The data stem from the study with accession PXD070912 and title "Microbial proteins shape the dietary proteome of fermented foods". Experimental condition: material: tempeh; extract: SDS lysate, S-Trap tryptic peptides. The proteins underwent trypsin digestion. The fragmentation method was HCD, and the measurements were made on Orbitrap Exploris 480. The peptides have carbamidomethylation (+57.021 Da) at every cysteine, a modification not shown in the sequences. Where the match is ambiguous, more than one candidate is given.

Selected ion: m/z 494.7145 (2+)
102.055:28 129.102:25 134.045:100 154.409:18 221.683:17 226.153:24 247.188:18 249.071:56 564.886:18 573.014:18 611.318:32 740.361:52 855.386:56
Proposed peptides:
- KPQQEEDD [0.98]
Precursor error: -0.1 ppm
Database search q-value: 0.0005
Precursor neutral mass: 987.414 Da
Peptide ends: one end was not made by the enzyme
Fragment ions: y1 at 134.045, y2 at 249.071, b2 at 226.153, b5 at 611.318, b6 at 740.361, b7 at 855.386, imm. E at 102.055